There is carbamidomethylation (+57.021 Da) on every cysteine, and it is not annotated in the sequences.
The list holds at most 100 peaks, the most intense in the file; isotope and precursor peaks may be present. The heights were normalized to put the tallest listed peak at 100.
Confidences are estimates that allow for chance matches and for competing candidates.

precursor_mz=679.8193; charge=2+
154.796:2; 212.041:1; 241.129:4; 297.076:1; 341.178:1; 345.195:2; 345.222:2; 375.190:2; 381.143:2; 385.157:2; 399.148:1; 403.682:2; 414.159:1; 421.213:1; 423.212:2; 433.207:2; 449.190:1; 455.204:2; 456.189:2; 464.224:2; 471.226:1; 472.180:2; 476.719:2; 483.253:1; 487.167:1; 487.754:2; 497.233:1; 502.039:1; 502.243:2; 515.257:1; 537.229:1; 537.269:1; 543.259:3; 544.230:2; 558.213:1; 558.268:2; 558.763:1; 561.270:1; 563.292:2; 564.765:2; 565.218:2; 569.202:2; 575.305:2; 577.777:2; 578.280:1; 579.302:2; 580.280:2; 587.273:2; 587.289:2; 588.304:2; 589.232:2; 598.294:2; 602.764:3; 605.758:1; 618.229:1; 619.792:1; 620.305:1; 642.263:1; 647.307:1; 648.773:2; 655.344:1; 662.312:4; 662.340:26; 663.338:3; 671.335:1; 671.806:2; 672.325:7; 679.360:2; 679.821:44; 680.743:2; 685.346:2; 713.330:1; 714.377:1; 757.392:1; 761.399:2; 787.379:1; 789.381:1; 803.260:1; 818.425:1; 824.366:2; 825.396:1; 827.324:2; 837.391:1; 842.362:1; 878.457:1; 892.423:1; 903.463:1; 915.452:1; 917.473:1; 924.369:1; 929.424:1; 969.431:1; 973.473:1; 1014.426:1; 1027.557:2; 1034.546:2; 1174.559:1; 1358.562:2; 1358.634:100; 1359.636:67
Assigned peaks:
| m/z | ion |
|---|---|
| 345.222 | y3 +AVR |
| 903.463 | y8 |
| 558.268 | y10++ +PD |
| 456.189 | b4 |
| 713.330 | b6 +EK |
| 842.362 | b7 +E |
| 1014.426 | b9 +GD |
| 757.392 | y7-NH3 |
| 577.777 | y11-H2O++ |
| 824.366 | b7-H2O |
| 679.821 | prec++ |
| 1358.634 | prec |
| 578.280 | y11-H2O++ iso1 |
| 1359.636 | prec iso1 |
Assignment: WGPDEKEGDAVR
How sure: 0.90
Modifications: none | Formula: C58H87N17O21 | Calculated monoisotopic mass: 1357.6262 Da | Share of listed intensity explained: 57% | Cleavages seen: 5 of 11

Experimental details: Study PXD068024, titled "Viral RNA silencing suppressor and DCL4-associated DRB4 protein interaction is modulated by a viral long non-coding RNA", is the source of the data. Origin (species): Nicotiana benthamiana. Sample details: material: leaf; treatment: TurboID-EYFP-p14 (bait); extract: streptavidin enrichment of biotinylated proteins; dose: 200 µM biotin; time: 40 h post-infiltration plus 6 h biotin; method: timsTOF Pro 2, DDA. Protein digestion was performed with trypsin.